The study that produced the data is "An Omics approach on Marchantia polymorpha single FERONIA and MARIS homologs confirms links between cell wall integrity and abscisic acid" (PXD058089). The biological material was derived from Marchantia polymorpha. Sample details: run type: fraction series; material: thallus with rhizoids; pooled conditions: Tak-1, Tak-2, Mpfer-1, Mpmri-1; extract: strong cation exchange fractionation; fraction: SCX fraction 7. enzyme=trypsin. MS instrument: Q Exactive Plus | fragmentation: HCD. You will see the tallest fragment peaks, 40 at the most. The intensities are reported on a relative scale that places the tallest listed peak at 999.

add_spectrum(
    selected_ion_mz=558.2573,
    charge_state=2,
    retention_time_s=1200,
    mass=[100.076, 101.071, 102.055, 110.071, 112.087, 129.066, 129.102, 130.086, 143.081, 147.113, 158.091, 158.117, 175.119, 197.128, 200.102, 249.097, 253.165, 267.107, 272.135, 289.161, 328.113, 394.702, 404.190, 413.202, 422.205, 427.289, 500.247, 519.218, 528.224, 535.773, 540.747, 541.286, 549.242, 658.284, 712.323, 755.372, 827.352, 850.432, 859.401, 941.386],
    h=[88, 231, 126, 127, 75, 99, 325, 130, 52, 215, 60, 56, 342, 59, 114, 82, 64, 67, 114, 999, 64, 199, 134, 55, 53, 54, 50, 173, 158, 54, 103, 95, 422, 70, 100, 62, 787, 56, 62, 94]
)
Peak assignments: 175.12 y1, 289.16 y2, 404.19 y3, 519.22 y4, 394.70 y6^2+, 328.11 b3, 712.32 b6, 827.35 b7, 941.39 b8, 158.09 y1-NH3, 272.14 y2-NH3, 658.28 y5-NH3, 500.25 int IRDD, 101.07 immonium Q, 102.06 immonium E, 112.09 immonium R-NH3
Possible sequences:
1) [Gln->pyro-Glu]-QSEIRDDNR, almost certain
Modified residues: cyclisation to pyroglutamate on the N-terminus; Theoretical neutral mass: 1114.5003 Da; Error: -0.2 ppm; Bond coverage: 5 of 8; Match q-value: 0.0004; Observed mass: 1114.500 Da; Order not fixed by the main ion series: Q1-E3, I4-R5